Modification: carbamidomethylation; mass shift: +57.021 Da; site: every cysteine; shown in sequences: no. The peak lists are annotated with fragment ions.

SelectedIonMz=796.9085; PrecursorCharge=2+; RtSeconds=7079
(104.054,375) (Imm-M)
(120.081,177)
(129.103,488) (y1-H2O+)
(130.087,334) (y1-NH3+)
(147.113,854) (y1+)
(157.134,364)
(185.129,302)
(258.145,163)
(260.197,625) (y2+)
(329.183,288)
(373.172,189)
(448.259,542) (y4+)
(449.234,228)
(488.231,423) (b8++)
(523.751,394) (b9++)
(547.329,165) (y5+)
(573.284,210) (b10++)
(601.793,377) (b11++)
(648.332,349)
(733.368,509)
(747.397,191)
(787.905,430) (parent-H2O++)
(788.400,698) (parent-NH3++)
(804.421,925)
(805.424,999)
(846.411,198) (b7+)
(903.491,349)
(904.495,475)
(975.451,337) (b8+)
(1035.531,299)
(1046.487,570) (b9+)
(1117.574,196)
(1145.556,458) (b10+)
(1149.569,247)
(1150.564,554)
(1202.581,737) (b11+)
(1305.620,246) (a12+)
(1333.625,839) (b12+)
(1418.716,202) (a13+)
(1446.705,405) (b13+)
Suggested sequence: RPSYNVEEAVGMLK
Assignment confidence: near certain
Precursor error: -0.2 ppm
Explained intensity: 59%
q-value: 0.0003
Protein: Mitochondrial ribosomal protein L1 (MRPL1, A0A8V0XS57)
Location: 271-284
Neutral mass: 1591.802 Da

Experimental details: Sample details: organism: Gallus gallus; fraction: high-pH fraction 7. Enzymatic digestion was performed using trypsin. Mass spectrometer Q Exactive, fragmentation HCD.